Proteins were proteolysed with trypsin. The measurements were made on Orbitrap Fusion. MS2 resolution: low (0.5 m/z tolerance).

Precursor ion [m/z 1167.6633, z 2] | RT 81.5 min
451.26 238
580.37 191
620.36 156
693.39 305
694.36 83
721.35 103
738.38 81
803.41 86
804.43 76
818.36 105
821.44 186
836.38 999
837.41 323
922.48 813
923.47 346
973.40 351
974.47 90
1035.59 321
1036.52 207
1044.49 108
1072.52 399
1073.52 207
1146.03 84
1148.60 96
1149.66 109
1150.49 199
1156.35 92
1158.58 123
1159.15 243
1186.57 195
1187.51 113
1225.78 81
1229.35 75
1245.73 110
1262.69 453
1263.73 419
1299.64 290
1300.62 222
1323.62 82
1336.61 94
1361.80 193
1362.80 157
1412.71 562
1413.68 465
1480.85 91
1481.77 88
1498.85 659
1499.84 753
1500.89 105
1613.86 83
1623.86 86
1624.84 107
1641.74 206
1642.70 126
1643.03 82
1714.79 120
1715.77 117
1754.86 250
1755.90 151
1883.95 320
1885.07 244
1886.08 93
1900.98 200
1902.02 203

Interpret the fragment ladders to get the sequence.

The neutral mass is 2333.312 Da for the 2+ precursor at m/z 1167.6633.

y ions: C-terminus first, starting mass water plus a proton (19.018):
y1 451.26: +432.24 = K(+304.21)
y2 580.37: +129.11 = E
y3 693.39: +113.02 = L/I
y4 821.44: +128.05 = Q
y5 922.48: +101.04 = T
y6 1035.59: +113.11 = L/I
y7 1148.60: +113.01 = L/I
y8 1262.69: +114.09 = N
y9 1361.80: +99.11 = V
y10 1498.85: +137.05 = H
y11 1613.86: +115.01 = D
y12 1714.79: +100.93 = T
y ion 1900.98: +186.19 = a gap, perhaps W, or A + D, or E + G, or S + V
From the final y ion to the full peptide (MH+): 433.34 = E with the terminal +304.21

Stepping through the b ions from the N-terminus, beginning from a proton (1.007):
b ion 620.36: +619.35 = a gap, perhaps E + W, after taking off the terminal +304.21
b ion 721.35: +100.99 = T
b ion 836.38: +115.03 = D
b ion 973.40: +137.02 = H
b ion 1072.52: +99.12 = V
b ion 1186.57: +114.05 = N
b ion 1299.64: +113.07 = L/I
b ion 1412.71: +113.07 = L/I
b ion 1641.74: +229.03 = a gap, perhaps D + N, or Q + T
b ion 1754.86: +113.12 = L/I
b ion 1883.95: +129.09 = E
Interval from the last b ion to the full peptide (MH+ less H2O): 432.36 = K(+304.21)

Partial sequence: (tmtpro)-E[gap 186.19]TDHVNLLTQLEK(tmtpro). Read L as L or I.

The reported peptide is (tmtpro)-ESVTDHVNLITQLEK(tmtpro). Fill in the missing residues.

186.19 = SV (calculated 186.100)
Its calculated mass is 2333.309 Da, and the precursor gives 2333.312.

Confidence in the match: very high, 99%
Marked peaks: y1 451.26 | y2 580.37 | y3 693.39 | y4 821.44 | y5 922.48 | y6 1035.59 | y7 1148.60 | y8 1262.69 | y9 1361.80 | y10 1498.85 | y11 1613.86 | y12 1714.79 | y14 1900.98 | b3 620.36 | b4 721.35 | b5 836.38 | b6 973.40 | b7 1072.52 | b8 1186.57 | b9 1299.64 | b10 1412.71 | b12 1641.74 | b13 1754.86 | b14 1883.95 | y4-H2O 803.41 | y8-NH3 1245.73 | y10-H2O 1480.85 | b5-H2O 818.36 | b12-H2O 1623.86 | b12-NH3 1624.84 | a7 1044.49 | y3 M+1 694.36 | b5 M+1 837.41 | y5 M+1 923.47 | b6 M+1 974.47 | y6 M+1 1036.52 | b7 M+1 1073.52 | b8 M+1 1187.51 | y8 M+1 1263.73 | b9 M+1 1300.62 | y9 M+1 1362.80 | b10 M+1 1413.68 | y10 M+1 1499.84 | b12 M+1 1642.70 | y12 M+1 1715.77 | b13 M+1 1755.90 | b14 M+1 1885.07 | y14 M+1 1902.02